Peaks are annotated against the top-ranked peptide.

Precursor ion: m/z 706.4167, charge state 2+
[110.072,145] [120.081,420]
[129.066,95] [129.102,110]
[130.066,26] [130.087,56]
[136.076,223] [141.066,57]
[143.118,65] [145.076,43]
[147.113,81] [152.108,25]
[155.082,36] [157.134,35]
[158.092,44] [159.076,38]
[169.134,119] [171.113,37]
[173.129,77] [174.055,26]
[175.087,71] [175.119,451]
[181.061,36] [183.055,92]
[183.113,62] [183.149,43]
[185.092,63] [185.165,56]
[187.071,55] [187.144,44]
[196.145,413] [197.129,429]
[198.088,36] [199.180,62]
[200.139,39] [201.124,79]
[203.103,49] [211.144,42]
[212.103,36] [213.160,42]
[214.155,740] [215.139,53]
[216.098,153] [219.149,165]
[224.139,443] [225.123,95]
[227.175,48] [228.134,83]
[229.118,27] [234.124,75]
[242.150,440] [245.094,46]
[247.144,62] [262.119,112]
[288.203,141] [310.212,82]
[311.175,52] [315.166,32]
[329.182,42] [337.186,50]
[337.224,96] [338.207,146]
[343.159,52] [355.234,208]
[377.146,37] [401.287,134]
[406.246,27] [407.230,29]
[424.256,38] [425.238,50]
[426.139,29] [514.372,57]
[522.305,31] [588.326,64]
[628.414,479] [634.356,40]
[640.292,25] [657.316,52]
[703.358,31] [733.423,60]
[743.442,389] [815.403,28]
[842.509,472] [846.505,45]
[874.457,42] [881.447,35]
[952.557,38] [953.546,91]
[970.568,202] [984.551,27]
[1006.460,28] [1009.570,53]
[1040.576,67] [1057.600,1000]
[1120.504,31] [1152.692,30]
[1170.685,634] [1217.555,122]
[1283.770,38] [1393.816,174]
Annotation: y1 +R = 175.119; y2 +L = 288.203; y3 +I = 401.287; y4 +I = 514.372; y5 +N = 628.414; y6 +D = 743.442; y7 +V = 842.509; y8 +Q = 970.568; y9 +S = 1057.600; y10 +I = 1170.685; y11 +L = 1283.770; b2 +QL = 242.150; b3 +I = 355.234; y1-NH3 = 158.092; y8-H2O = 952.557; y8-NH3 = 953.546; y9-NH3 = 1040.576; b2-H2O = 224.139; b2-NH3 = 225.123; b3-H2O = 337.224; b3-NH3 = 338.207; b4-H2O = 424.256; b4-NH3 = 425.238; a2 = 214.155; internal IS-CO = 173.129; internal IS-H2O = 183.113; internal SQ-H2O = 198.088; internal LI-CO = 199.180; internal QV-CO = 200.139; internal IS = 201.124; internal SQ = 216.098; internal LI = 227.175; internal QV = 228.134; internal SQV = 315.166; internal ISQ = 329.182; internal QVD = 343.159
Best hit: QLISQVDNIILR
Match probability: 0.99
Monoisotopic mass: 1410.8195 Da | Error: -0.4 ppm | Bonds covered: 11 of 11 | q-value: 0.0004 | Neutral mass: 1410.819 Da | Residues whose order the peaks leave open: none

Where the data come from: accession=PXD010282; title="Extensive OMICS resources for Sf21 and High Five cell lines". The study's record names Spodoptera frugiperda and Trichoplusia ni. Sample conditions: strain: Sf21; material: cells; extract: tryptic peptides, high pH reversed-phase prefractionated; method: MaxQuant Andromeda peak list, HCD FTMS. Digested with trypsin. Multiply charged fragments may be listed at their singly charged m/z, since the data were charge-deconvoluted.